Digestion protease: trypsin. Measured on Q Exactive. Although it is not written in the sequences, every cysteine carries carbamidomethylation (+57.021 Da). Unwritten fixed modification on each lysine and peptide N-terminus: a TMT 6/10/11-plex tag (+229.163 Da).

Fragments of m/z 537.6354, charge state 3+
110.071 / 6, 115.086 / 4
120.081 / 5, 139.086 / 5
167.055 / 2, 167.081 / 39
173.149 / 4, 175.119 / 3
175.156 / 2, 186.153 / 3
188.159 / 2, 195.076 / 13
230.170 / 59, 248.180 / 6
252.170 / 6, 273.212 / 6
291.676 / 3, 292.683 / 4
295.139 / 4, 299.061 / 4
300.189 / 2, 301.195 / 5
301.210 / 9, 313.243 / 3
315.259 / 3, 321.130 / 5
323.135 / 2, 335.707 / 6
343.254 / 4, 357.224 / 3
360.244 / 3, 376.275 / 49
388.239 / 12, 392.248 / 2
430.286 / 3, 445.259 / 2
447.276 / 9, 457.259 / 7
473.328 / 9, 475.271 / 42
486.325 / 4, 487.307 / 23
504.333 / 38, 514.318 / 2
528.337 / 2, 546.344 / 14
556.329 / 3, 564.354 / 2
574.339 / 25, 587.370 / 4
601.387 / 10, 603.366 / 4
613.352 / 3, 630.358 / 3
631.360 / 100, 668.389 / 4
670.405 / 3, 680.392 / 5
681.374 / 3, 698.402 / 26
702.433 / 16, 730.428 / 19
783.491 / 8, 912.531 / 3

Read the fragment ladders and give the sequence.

The precursor is at m/z 537.6354, its charge is 3+, and its neutral mass is 1609.884 Da.

y-ion series, C-terminus onward, starting at 19.018 (water plus a proton):
y1 376.275: +357.257 = K(+229.16)
y2 504.333: +128.058 = Q
y3 601.387: +97.054 = P
Mass difference, last y ion to MH+: 1009.50 = a gap (residues unknown)

b series, reading in from the N-terminus, initial value a proton (1.007):
b1 301.210: +300.203 = A with the terminal +229.16
b2 388.239: +87.029 = S
b3 475.271: +87.032 = S
b4 574.339: +99.068 = V
b5 631.360: +57.021 = G
b6 730.428: +99.068 = V

Across the two ladders, b 730.428 to the complement of y 601.387: 280.08 = a gap (residues unknown)

Sequence with mass gaps: ASSVGV[gap 280.08]PQK.

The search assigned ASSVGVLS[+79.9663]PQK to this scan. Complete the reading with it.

280.08: LS[+79.9663], 280.082 by calculation
The peptide's calculated mass is 1609.885 Da.

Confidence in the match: high, 99%
Peak labels: 631.360 -> b5 | 230.170 -> whole tag | 376.275 -> y1 | 475.271 -> b3 | 504.333 -> y2 | 574.339 -> b4 | 487.307 -> y2-NH3 | 730.428 -> b6 | 702.433 -> a6 | 546.344 -> a4 | 388.239 -> b2 | 601.387 -> y3 | 301.210 -> b1 | 447.276 -> a3 | 783.491 -> y5-H3PO4 | 457.259 -> b3-H2O | 273.212 -> a1 | 335.707 -> y4-H3PO4++ | 301.195 -> y3++ | 292.683 -> y3-NH3++ | 486.325 -> y2-H2O | 603.366 -> a5 | 670.405 -> y4-H3PO4 | 556.329 -> b4-H2O | 912.531 -> b8-H3PO4 | 360.244 -> a2 | 613.352 -> b5-H2O | 392.248 -> y5-H3PO4++